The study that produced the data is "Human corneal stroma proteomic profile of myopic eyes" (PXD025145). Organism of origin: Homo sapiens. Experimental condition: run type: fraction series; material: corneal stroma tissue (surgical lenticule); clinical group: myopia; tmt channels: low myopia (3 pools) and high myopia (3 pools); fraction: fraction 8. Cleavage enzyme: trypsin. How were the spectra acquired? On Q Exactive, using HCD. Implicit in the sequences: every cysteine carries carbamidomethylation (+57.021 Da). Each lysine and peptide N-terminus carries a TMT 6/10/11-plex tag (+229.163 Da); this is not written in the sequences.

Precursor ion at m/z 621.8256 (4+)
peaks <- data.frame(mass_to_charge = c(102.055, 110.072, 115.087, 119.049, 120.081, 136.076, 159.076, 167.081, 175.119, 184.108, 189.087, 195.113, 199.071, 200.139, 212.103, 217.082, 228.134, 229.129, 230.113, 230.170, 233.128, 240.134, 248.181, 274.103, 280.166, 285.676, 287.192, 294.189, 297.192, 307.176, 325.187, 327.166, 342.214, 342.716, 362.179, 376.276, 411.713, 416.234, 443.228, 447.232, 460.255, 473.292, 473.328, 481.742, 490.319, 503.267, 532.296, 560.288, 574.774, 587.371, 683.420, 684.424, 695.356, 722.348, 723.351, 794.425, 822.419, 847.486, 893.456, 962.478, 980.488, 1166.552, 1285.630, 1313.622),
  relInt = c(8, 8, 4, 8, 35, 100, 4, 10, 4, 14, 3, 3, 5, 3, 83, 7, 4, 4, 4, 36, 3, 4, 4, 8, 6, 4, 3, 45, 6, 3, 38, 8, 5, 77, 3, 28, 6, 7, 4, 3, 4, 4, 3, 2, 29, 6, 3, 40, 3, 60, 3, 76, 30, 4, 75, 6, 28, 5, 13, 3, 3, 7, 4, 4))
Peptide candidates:
- GESGYVASEGFPNLYPPNK | 0.99
PTMs: only the fixed ones
Chemical formula: C108[13C]8H172N24[15N]2O34
Protein's organism: Homo sapiens
Order taken from the database: E9-G10, P12-L14
Peaks accounted for: 136.076 is immonium Y, 212.103 is internal PN, 342.716 is y4^2, 684.424 is y4, 723.351 is b5, 587.371 is y3, 294.189 is y3^2, 560.288 is b4, 325.187 is internal PNL, 230.170 is cleaved tag, 120.081 is immonium F, 695.356 is a5, 490.319 is y2, 822.419 is b6, 376.276 is y1, 184.108 is internal PN-28, 893.456 is b7, 274.103 is internal ESG, 102.055 is immonium E, 1166.552 is b10, 217.082 is internal ES, 416.234 is b2, 503.267 is b3, 794.425 is a6, 199.071 is internal ES-18, 847.486 is y5, 473.292 is y2-17, 285.676 is y3-17^2, 228.134 is internal NL, 1285.630 is a11, 1313.622 is b11, 159.076 is internal AS, 962.478 is b8-18, 980.488 is b8, 195.113 is internal PP, 189.087 is internal ES-28, 532.296 is a4, 287.192 is b1, 200.139 is internal NL-28